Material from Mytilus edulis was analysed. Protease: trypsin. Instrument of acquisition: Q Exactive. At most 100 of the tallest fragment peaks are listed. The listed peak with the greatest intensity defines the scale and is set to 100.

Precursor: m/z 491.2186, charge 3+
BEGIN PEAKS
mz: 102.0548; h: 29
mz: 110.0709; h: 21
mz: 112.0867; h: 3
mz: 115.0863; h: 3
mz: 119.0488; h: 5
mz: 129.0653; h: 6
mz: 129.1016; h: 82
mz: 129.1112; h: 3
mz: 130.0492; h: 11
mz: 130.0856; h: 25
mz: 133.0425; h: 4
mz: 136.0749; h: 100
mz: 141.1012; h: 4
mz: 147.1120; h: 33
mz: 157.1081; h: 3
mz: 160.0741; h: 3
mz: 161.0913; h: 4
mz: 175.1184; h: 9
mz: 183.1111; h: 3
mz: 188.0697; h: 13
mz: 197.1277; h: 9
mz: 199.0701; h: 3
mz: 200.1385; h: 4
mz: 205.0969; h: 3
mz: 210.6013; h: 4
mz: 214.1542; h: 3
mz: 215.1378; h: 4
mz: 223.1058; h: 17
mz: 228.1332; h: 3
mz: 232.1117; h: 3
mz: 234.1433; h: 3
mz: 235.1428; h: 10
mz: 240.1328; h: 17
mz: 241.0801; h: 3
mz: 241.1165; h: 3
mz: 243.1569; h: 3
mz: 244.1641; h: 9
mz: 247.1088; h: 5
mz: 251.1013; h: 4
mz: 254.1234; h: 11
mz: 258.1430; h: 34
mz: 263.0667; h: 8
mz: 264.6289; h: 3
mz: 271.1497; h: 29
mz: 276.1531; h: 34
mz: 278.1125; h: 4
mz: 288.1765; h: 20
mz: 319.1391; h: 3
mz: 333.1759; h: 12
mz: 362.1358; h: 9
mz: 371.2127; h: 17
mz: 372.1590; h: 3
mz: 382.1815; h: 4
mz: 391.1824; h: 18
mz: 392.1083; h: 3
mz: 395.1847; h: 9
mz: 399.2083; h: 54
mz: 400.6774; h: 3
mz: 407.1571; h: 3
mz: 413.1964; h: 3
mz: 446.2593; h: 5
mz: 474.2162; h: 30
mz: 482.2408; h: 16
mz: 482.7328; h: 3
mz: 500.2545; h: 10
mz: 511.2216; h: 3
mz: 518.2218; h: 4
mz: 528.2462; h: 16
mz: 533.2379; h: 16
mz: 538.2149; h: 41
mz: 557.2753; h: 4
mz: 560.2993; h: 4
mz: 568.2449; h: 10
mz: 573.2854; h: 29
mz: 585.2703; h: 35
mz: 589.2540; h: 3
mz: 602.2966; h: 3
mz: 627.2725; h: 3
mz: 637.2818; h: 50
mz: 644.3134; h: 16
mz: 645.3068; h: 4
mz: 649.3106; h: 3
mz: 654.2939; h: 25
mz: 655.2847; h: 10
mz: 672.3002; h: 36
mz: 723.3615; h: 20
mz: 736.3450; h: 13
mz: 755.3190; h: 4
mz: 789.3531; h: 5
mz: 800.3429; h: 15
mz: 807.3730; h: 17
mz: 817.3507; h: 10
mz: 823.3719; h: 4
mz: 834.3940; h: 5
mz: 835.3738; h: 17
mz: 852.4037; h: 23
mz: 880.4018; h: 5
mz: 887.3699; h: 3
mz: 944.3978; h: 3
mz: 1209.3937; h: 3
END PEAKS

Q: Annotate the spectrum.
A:
147.1120: y1 +K
276.1531: y2 +E
391.1824: y3 +D
538.2149: y4 +M[+15.9949]
637.2818: y5 +V
319.1391: y5++
800.3429: y6 +Y
400.6774: y6++
887.3699: y7 +S
944.3978: y8 +G
271.1497: b2 +RN
399.2083: b3 +Q
528.2462: b4 +E
264.6289: b4++
585.2703: b5 +G
672.3002: b6 +S
835.3738: b7 +Y
129.1016: y1-H2O
130.0856: y1-NH3
258.1430: y2-H2O
474.2162: y4-CH4SO
573.2854: y5-CH4SO
736.3450: y6-CH4SO
880.4018: y8-CH4SO
254.1234: b2-NH3
382.1815: b3-NH3
511.2216: b4-NH3
568.2449: b5-NH3
654.2939: b6-H2O
655.2847: b6-NH3
817.3507: b7-H2O
129.1112: a1
243.1569: a2
371.2127: a3
500.2545: a4
557.2753: a5
807.3730: a7
223.1058: internal SY-CO
247.1088: internal VM[+15.9949]
251.1013: internal SY
263.0667: internal M[+15.9949]D
362.1358: internal VM[+15.9949]D
392.1083: internal M[+15.9949]DE
102.0548: immonium E
112.0867: immonium R-NH3
136.0749: immonium Y

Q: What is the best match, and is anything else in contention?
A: {"RNQEGSYVM[+15.9949]DEK": "99%"}

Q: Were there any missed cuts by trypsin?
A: 1 (after R1).

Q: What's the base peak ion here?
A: At m/z 136.0749 the ion is immonium Y, which denotes the immonium ion of tyrosine.